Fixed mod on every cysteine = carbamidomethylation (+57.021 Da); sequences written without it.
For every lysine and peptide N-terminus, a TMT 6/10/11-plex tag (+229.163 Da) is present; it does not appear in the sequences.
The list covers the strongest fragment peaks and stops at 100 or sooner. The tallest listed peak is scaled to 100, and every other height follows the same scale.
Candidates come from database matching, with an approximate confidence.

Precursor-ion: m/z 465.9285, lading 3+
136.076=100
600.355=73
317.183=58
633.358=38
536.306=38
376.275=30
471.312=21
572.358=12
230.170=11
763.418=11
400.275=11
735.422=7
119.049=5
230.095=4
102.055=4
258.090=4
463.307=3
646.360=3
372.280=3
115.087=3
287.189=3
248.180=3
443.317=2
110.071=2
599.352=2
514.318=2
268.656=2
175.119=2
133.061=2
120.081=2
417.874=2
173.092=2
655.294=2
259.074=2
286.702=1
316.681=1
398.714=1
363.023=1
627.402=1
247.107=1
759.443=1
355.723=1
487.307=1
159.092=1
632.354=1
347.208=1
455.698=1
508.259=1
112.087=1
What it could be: {"GLAEYPCK": "99%"}
Modifications: only the fixed ones | Mass error: +0.2 ppm | Explained intensity: 89% | Bond coverage: 7 of 7 | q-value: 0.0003 | Residues whose order the peaks leave open: none
Fragment assignments: 102.055: immonium E, 136.076: immonium Y, 230.095: internal PC-CO, 230.170: tag ion, 258.090: internal PC, 268.656: y2++, 287.189: b1, 317.183: y3++, 372.280: a2, 376.275: y1, 398.714: y4++, 400.275: b2, 443.317: a3, 471.312: b3, 536.306: y2, 572.358: a4, 600.355: b4, 633.358: y3, 735.422: a5, 763.418: b5

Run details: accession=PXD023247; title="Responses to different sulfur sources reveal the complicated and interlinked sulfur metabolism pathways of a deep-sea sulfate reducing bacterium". Taxon: Oceanidesulfovibrio marinus. The protease here was trypsin. Note that the data were acquired on Q Exactive Plus with HCD fragmentation.